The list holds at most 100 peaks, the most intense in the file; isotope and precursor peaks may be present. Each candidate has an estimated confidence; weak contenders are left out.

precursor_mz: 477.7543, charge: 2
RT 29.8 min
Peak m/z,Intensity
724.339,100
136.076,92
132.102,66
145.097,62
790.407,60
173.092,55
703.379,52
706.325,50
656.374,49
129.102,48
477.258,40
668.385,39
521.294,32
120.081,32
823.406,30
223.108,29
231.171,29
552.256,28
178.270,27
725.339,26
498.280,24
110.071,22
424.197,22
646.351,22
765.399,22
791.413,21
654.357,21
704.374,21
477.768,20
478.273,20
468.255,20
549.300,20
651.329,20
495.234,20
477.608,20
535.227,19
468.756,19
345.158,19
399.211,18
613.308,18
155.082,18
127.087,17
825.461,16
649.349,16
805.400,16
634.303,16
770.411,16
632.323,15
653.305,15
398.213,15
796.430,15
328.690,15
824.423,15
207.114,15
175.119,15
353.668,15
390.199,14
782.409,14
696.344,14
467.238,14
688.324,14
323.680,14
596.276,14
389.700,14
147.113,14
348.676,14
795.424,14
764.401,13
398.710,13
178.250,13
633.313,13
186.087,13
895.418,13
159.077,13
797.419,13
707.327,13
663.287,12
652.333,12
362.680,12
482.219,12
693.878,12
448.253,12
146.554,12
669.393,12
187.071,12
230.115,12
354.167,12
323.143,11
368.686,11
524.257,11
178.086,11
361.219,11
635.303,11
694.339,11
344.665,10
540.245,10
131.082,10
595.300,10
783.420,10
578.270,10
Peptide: ATQGHTQVL (prob. 99%)
Modifications: none
Calculated monoisotopic mass: 953.4930 Da
Explained intensity: 32%
Bond coverage: 6 of 8
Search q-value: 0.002
Protein's organism: Homo sapiens
Neutral mass: 953.494 Da
Explained peaks: y1 = 132.10; y2 = 231.17; y6 = 654.36; y7 = 782.41; b2 = 173.09; b5 = 495.23; b6 = 596.28; b7 = 724.34; b8 = 823.41; y7-18 = 764.40; y7-17 = 765.40; b2-18 = 155.08; b6-18 = 578.27; b7-18 = 706.33; b7-18^2 = 353.67; b8-18 = 805.40; a2 = 145.10; a5 = 467.24; a7 = 696.34; int. TQGH = 424.20; immonium H = 110.07; b7-18^2+i = 354.17; b7-18+i = 707.33; b7+i = 725.34

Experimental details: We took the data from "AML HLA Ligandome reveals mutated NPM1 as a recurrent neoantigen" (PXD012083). Sampled organism(s): Homo sapiens. Sample details: clinical group: acute myeloid leukemia; extract: HLA-bound peptides (immunoprecipitation). No enzymatic digestion preceded the measurement of these peptides. Peptides were fragmented with HCD.